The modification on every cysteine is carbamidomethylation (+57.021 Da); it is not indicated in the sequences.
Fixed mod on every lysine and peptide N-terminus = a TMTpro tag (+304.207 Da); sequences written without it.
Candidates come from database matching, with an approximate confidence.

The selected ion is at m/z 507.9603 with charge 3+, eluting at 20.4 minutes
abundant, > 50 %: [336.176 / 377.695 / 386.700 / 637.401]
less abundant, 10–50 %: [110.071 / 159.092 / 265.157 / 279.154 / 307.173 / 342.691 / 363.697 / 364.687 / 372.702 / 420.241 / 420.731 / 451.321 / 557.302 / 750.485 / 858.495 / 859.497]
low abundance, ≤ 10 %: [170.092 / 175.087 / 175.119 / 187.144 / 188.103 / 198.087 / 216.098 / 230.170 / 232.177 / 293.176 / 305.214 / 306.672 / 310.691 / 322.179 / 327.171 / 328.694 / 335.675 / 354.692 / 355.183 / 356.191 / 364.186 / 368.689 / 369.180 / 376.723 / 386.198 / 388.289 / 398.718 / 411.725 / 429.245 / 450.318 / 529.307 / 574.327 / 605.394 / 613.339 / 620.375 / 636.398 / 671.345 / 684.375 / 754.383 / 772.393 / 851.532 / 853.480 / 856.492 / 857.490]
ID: DHNTIWK - confident, 99%
Elemental formula: C57[13C]14H110N14[15N]4O18; Precursor error: -0.4 ppm; Protein match: D-amino-acid oxidase (Dao, P18894); Position in protein: 253-259; Observed mass: 1520.859 Da
Peak labels:
imm. H	110.071
imm. W	159.092
internal NT-CO	188.103
internal NT-H2O	198.087
internal NT	216.098
b(2)²⁺	279.154
intact tag	305.214
y(2)-NH3²⁺	310.691
b(3)-H2O²⁺	327.171
b(3)²⁺	336.176
b(4)-H2O²⁺	377.695
b(4)²⁺	386.700
b(1)	420.241
y(1)	451.321
a(2)	529.307
b(2)	557.302
y(2)-NH3	620.375
y(2)	637.401
b(3)	671.345
y(3)	750.485
b(4)-H2O	754.383
b(4)	772.393
y(4)	851.532

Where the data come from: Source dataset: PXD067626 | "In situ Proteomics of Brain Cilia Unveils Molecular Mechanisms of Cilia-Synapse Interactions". Source species: Mus musculus. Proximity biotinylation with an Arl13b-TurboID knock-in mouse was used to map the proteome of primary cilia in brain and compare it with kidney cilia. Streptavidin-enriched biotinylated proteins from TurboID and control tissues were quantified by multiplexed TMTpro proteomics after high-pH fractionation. Sample details: extract: streptavidin-enriched biotinylated proteins; fraction: fraction 6. Enzyme used for proteolysis: trypsin. Fragmentation was carried out by HCD.